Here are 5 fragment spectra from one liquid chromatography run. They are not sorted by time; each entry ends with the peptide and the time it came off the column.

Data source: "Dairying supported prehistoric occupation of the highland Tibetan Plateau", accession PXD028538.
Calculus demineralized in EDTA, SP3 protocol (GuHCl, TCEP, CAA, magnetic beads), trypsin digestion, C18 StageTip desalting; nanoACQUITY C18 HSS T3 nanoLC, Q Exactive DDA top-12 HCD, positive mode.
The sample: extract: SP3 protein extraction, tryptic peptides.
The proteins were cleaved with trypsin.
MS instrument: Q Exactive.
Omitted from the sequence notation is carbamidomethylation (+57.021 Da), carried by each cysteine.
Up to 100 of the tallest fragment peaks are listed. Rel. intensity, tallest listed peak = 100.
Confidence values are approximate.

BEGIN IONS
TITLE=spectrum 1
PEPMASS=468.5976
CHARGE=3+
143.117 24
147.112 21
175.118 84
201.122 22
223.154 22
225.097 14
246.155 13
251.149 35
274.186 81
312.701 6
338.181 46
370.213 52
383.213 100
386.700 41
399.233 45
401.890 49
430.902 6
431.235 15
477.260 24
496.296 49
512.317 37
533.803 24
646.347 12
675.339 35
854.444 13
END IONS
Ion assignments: 175.118 [y1+]; 201.122 [b2+]; 223.154 [HL-CO internal]; 225.097 [SH internal]; 246.155 [y2+]; 251.149 [HL internal]; 312.701 [y5++]; 338.181 [b3+]; 370.213 [y6++]; 383.213 [y3+]; 401.890 [y10+++]; 430.902 [y11+++]; 477.260 [y8++]; 496.296 [y4+]; 533.803 [y9++]; 854.444 [y7+]
Call: LSHLVDDKIHAR
Reliability: 0.99
RT: 20.7 min

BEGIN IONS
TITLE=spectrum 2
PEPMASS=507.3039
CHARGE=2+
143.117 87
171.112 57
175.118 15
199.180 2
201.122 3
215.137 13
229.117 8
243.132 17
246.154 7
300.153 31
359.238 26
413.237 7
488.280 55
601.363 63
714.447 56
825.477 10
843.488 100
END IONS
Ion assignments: 143.117 [a2+]; 171.112 [b2+]; 175.118 [y1+]; 201.122 [VE-CO internal]; 215.137 [EL-CO internal]; 229.117 [VE internal]; 243.132 [EL internal]; 246.154 [y2+]; 300.153 [b3+]; 359.238 [y3+]; 413.237 [b4+]; 488.280 [y4+]; 601.363 [y5+]; 714.447 [y6+]; 825.477 [y7-H2O+]; 843.488 [y7+]
Call: AVELLEIAR
Reliability: 0.99
RT: 57.7 min

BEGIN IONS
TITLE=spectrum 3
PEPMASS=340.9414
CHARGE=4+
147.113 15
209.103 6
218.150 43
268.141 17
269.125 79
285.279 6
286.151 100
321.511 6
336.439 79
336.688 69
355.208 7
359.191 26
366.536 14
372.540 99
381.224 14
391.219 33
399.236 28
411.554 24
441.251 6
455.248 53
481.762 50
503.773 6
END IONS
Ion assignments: 147.113 [y1+]; 209.103 [HA internal]; 218.150 [y2+]; 268.141 [b2-H2O+]; 269.125 [b2-NH3+]; 286.151 [b2+]; 321.511 [y8+++]; 336.439 [p-H2O++++]; 336.688 [p-NH3++++]; 355.208 [y3+]; 381.224 [b3-H2O+]; 391.219 [b6++]; 399.236 [b3+]; 455.248 [b7++]; 481.762 [y8++]; 503.773 [b8++]
Call: ERIPERQPHAK
Reliability: 0.99
RT: 13.7 min

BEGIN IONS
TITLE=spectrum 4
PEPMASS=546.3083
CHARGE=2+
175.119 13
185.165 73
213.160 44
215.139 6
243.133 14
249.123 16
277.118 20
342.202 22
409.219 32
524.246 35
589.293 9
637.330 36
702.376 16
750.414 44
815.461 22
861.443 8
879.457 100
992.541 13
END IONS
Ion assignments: 175.119 [y1+]; 185.165 [a2+]; 213.160 [b2+]; 215.139 [LE-CO internal]; 243.133 [LE internal]; 342.202 [b3+]; 409.219 [y3+]; 524.246 [y4+]; 637.330 [y5+]; 750.414 [y6+]; 861.443 [y7-H2O+]; 879.457 [y7+]; 992.541 [y8+]
Call: VLELIDAYR
Reliability: 0.99
RT: 58.9 min

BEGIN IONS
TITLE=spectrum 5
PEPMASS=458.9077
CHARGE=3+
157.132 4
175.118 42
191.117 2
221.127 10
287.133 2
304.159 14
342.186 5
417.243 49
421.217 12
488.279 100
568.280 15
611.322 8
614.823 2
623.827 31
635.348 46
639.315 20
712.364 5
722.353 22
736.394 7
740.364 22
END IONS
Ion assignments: 175.118 [y1+]; 287.133 [y2-NH3+]; 304.159 [y2+]; 342.186 [b4+]; 417.243 [y3+]; 488.279 [y4+]; 568.280 [b6+]; 611.322 [a7+]; 614.823 [y11-H2O++]; 623.827 [y11++]; 635.348 [y5+]; 639.315 [b7+]; 712.364 [a8+]; 722.353 [b8-H2O+]; 736.394 [y6+]; 740.364 [b8+]
Call: GAGRPEATFAIER
Reliability: 0.99
RT: 32.8 min